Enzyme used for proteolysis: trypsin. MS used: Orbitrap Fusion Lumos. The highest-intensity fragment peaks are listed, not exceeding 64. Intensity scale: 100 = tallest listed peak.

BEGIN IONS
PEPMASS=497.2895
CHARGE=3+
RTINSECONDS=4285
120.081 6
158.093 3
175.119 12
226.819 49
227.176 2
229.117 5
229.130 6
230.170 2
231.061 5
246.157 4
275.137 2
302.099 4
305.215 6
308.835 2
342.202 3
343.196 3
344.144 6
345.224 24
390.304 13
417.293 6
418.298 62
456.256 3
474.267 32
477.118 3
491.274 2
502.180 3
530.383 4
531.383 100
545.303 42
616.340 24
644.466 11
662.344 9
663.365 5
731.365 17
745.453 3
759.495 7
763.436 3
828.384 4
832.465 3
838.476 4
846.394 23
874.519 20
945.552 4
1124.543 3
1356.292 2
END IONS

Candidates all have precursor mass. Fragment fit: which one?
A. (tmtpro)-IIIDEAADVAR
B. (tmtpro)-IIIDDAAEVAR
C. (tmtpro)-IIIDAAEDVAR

(B)

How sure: 99%
Fragment ions: y(1)-NH3 (158.093), y(1) (175.119), int(II) (227.176), int(ID) (229.117), y(2)-NH3 (229.130), int(DD) (231.061), y(2) (246.157), int(DDA) (302.099), tag ion (305.215), int(IID) (342.202), int(IDD) (344.144), y(3) (345.224), a(1) (390.304), b(1) (418.298), y(4)-H2O (456.256), y(4) (474.267), b(2) (531.383), y(5) (545.303), y(6) (616.340), b(3) (644.466), y(7) (731.365), b(4) (759.495), y(8)-H2O (828.384), y(8) (846.394), b(5) (874.519), b(6) (945.552)